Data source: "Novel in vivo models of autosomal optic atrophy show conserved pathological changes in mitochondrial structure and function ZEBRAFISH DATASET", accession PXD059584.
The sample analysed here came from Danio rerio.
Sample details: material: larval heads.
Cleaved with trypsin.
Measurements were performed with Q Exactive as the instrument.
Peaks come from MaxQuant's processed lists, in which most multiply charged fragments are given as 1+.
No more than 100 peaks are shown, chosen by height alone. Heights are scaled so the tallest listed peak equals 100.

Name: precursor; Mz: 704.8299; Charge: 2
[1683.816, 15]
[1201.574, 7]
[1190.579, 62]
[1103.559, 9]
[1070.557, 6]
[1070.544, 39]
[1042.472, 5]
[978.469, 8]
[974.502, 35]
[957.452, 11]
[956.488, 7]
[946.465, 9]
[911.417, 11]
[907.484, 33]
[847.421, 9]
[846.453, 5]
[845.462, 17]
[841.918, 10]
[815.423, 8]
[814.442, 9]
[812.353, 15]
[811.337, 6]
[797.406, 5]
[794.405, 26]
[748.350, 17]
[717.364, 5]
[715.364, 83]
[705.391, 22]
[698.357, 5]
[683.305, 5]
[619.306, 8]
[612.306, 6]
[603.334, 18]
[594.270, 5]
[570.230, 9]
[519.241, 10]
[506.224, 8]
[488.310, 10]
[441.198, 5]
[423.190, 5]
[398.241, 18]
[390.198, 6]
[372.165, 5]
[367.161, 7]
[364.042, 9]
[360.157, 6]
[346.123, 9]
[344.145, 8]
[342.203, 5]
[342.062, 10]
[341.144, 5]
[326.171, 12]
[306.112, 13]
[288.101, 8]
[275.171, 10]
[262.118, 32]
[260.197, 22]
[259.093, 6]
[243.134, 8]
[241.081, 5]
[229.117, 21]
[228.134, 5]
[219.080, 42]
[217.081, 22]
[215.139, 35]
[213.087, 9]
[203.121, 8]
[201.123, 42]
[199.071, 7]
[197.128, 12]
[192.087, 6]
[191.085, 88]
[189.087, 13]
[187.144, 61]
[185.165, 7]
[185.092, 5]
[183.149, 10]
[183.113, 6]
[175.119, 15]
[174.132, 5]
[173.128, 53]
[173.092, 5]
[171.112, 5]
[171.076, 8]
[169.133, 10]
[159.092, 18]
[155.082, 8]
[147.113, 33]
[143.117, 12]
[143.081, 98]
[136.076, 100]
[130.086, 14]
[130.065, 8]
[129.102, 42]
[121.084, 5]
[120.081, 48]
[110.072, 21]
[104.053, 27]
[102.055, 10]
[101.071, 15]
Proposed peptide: SMSEEELDDILK [99%]
Mods: none | Formula: C58H97N13O25S | Error: +0.9 ppm | Bonds covered: 8 of 11 | Protein's organism: Danio rerio | Stretches of unproven order: S1-M2, E6-L7, D9-I10
Annotation: 147.113: y1+ +K; 260.197: y2+ +L; 488.310: y4+ +DI; 603.334: y5+ +D; 845.462: y7+ +EL; 974.502: y8+ +E; 1190.579: y10+ +SE; 219.080: b2+ +SM; 306.112: b3+ +S; 129.102: y1-H2O+; 130.086: y1-NH3+; 956.488: y8-H2O+; 288.101: b3-H2O+; 191.085: a2+; 342.203: int(DIL); 344.145: int(LDD); 346.123: int(SEE); 102.055: imm. E; 104.053: imm. M; 192.087: a2+ iso1